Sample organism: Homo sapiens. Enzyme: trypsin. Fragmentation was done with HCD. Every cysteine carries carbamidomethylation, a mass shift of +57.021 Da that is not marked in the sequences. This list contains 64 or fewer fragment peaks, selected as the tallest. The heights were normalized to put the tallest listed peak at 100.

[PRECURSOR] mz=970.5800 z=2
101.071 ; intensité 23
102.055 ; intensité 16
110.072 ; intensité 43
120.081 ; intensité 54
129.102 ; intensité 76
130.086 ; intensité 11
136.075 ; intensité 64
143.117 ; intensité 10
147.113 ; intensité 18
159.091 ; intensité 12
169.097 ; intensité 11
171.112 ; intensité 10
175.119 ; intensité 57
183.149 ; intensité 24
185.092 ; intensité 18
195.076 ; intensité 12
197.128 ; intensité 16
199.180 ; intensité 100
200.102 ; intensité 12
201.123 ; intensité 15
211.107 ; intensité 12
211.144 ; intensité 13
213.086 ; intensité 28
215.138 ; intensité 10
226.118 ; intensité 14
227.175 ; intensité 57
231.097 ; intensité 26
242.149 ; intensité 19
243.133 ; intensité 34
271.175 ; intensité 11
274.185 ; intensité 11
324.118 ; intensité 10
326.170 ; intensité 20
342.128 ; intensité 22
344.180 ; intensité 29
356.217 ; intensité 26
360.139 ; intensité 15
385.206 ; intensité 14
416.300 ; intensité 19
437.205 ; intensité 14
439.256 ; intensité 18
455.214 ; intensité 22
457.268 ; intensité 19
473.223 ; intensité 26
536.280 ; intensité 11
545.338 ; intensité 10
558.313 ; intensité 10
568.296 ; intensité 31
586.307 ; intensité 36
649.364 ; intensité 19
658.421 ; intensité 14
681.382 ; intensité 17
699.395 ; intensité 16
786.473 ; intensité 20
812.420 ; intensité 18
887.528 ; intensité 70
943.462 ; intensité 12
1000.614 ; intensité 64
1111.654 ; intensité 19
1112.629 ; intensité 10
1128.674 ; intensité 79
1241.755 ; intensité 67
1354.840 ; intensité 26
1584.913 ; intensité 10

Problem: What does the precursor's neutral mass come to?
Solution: It comes to 1939.145 Da, via (m/z − 1.00728) × 2.

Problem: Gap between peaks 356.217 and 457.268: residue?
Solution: The separation is 101.051, consistent with threonine (T) at residue mass 101.048.

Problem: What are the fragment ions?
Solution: 101.07 immonium Q; 102.06 immonium E; 175.12 y_1; 197.13 int. LT-H2O; 199.18 a_2; 213.09 int. ET-H2O; 215.14 int. LT; 227.18 b_2; 231.10 int. ET; 242.15 int. LQ; 243.13 int. IE; 326.17 int. IET-H2O; 342.13 int. ETE-H2O; 344.18 int. IET; 356.22 b_3; 360.14 int. ETE; 416.30 y_3; 439.26 b_4-H2O; 457.27 b_4; 473.22 int. IETE; 545.34 y_4; 558.31 a_5; 568.30 b_5-H2O; 586.31 b_5; 658.42 y_5; 681.38 b_6-H2O; 699.40 b_6; 786.47 y_6; 887.53 y_7; 1000.61 y_8; 1111.65 y_9-NH3; 1128.67 y_9; 1241.76 y_10; 1354.84 y_11; 1584.91 y_13

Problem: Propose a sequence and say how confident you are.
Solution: LIETELLQLTQLELKR
Probability: 0.99

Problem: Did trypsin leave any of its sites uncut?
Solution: 1, after K15.

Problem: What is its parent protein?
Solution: E3 ubiquitin-protein ligase LRSAM1 (LRSAM1, Q6UWE0), residues 477 to 492.

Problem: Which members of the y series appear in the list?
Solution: y1, y3, y4, y5, y6, y7, y8, y9, y10, y11 and y13.

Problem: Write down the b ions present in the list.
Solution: b2, b3, b4, b5 and b6.